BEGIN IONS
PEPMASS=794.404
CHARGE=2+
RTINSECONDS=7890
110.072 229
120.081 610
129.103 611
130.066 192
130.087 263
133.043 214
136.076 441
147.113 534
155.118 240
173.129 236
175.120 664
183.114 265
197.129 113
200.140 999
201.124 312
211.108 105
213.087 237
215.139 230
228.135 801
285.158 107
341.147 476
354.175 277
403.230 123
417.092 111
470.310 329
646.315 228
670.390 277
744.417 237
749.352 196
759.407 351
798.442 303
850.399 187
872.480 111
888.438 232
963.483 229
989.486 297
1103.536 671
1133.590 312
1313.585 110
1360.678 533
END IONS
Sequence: NLGSINTELQDVQ[Deamidated]R [near certain]
Mods: deamidation on Q13; Molecular formula: C65H110N20O26; Explained intensity: 48%; From protein: Vesicle-trafficking protein SEC22b (SEC22B, O75396); Residues: 134-147; Measured neutral mass: 1586.793 Da; Stretches of unproven order: N1-L2, S4-I5, Q10-D11, V12-Q13
Fragment assignments:
ion	m/z
internal SI-28	173.129
y1	175.120
internal SI-18	183.114
a2	200.140
internal SI	201.124
b2-17	211.108
b2	228.135
b3	285.158
b4-18	354.175
y3	403.230
y5	646.315
y6	759.407
y7	888.438
y8	989.486
y9	1103.536
y12	1360.678

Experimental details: Sample origin: Homo sapiens. Digested with trypsin. For these spectra the fragmentation method was HCD.